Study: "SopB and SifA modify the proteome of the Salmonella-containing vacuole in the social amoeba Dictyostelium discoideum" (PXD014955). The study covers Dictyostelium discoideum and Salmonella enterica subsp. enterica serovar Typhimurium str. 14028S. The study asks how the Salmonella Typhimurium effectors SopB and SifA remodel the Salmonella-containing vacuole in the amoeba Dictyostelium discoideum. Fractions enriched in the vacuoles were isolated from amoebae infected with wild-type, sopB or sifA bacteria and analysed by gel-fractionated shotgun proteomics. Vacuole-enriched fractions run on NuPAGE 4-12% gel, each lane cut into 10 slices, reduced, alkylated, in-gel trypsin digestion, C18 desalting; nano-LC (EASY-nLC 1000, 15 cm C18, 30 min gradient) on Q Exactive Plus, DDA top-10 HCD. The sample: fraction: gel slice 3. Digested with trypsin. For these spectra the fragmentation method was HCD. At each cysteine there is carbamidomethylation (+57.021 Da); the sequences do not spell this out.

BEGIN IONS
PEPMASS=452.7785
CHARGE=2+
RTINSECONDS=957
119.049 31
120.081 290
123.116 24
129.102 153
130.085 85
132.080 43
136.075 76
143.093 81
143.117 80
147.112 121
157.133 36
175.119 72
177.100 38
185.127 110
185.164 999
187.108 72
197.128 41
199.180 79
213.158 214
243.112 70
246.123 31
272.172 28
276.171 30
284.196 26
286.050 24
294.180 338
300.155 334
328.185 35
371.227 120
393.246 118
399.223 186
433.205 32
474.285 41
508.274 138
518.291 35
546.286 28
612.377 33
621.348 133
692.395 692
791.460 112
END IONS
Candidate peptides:
1. LVALDVFK (confident)
Modified residues: none | Formula: C44H73N9O11 | Theoretical neutral mass: 903.5430 Da | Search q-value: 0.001 | Protein: GTPase activating protein homolog 3 (mgp3, Q55DK5) | Residues: 451-458 | Protein's organism: Dictyostelium discoideum | Precursor neutral mass: 903.542 Da
Labelled peaks: a2 at 185.164, y6 at 692.395, y2 at 294.180, internal ALD at 300.155, immonium F at 120.081, b2 at 213.158, internal VALD at 399.223, y1-H2O at 129.102, y4 at 508.274, y1 at 147.112, y3 at 393.246, y7 at 791.460, internal AL at 185.127, y1-NH3 at 130.085, internal AL-CO at 157.133, internal LDV at 328.185, y2-H2O at 276.171, b3 at 284.196